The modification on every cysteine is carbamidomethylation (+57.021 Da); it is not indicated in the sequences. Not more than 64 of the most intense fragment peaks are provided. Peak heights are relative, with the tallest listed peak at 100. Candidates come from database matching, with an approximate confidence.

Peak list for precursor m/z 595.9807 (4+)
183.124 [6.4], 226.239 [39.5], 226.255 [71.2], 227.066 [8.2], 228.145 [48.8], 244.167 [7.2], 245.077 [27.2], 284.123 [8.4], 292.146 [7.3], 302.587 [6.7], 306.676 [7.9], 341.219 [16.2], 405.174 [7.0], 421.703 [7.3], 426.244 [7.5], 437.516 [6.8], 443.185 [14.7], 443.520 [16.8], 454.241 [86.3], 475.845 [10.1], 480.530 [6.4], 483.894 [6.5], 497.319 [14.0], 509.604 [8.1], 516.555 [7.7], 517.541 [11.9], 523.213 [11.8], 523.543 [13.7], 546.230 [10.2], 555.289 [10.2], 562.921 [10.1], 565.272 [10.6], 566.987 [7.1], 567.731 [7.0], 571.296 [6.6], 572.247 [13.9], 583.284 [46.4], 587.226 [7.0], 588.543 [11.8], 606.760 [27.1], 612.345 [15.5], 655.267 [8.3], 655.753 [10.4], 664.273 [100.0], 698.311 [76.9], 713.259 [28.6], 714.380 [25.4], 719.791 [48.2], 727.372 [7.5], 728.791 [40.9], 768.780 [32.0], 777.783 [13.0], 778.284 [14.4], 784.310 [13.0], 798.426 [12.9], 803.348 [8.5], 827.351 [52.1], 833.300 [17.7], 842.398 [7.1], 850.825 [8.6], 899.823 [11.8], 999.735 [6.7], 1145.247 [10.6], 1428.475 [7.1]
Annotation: 227.07 -> internal ED-H2O | 228.15 -> b2 | 244.17 -> y2 | 245.08 -> internal ED | 292.15 -> b5++ | 306.68 -> y5++ | 341.22 -> y3 | 405.17 -> b7-H2O++ | 421.70 -> y7++ | 426.24 -> a4 | 454.24 -> b4 | 475.85 -> y12+++ | 497.32 -> y4 | 555.29 -> a5 | 565.27 -> b5-H2O | 572.25 -> y10++ | 583.28 -> b5 | 606.76 -> y11-H3PO4++ | 612.35 -> y5 | 655.75 -> y11++ | 664.27 -> y12-H3PO4++ | 698.31 -> b6 | 713.26 -> y12++ | 727.37 -> y6 | 728.79 -> y13-H3PO4++ | 768.78 -> y13-H2O++ | 777.78 -> y13++ | 778.28 -> y13++ M+1 | 827.35 -> b7 | 833.30 -> y14-H2O++ | 842.40 -> y7 | 850.83 -> y15-H3PO4++ | 899.82 -> y15++
Assignment: RAPEEDEEDS[Phospho]GDEDDDRPPK [secure, 99%]
Modified residues: phosphorylation on S10; Molecular formula: C90H138N27O47P; Calculated monoisotopic mass: 2379.8976 Da; Precursor error: -1.6 ppm; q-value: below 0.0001

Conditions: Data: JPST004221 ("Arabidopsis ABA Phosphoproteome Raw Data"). Sampled organism(s): Arabidopsis thaliana. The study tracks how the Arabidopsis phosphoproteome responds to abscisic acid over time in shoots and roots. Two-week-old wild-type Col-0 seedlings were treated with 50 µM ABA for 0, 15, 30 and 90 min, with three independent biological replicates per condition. Conditions of this sample: strain: Col-0; genotype: wild type; material: root; treatment: abscisic acid (ABA); dose: 50 µM; time: 0 min; extract: phosphopeptide enrichment (HAMMOC). The digestion used trypsin. Acquired on Q Exactive with HCD.